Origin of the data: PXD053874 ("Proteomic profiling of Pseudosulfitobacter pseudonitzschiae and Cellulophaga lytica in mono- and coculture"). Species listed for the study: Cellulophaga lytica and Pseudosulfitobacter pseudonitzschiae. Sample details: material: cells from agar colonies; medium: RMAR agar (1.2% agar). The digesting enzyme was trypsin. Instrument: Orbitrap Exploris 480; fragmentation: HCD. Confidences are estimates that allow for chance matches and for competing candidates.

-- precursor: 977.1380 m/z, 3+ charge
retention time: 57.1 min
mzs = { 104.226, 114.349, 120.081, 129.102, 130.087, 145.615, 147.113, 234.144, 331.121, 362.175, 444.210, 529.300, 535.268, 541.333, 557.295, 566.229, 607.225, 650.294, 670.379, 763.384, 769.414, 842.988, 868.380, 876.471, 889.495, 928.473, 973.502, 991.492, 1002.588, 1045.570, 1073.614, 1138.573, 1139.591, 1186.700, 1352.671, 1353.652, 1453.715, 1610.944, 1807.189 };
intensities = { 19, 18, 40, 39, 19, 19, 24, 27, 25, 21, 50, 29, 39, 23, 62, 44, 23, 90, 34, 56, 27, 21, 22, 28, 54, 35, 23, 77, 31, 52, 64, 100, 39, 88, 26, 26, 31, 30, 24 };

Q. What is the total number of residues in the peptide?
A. It contains 26 residues.

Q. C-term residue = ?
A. Lysine, i.e. K.

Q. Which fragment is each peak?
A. 147.113 y1, 234.144 y2, 535.268 y5, 650.294 y6, 763.384 y7, 876.471 y8, 991.492 y9, 1138.573 y10, 1352.671 y12, 1453.715 y13, 444.210 b4, 557.295 b5, 670.379 b6, 129.102 y1-H2O, 130.087 y1-NH3, 973.502 y9-H2O, 529.300 a5, 362.175 int. DVF, 120.081 immonium F

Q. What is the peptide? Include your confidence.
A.
- ISNEIIQEAYDEATDVFDLLDTAESK (99%)
Looks chimeric with: SGAEPTLILALTAGLMAVAR (2+), giving 769.414 b8, 889.495 y9, 1073.614 y11, 1186.700 y12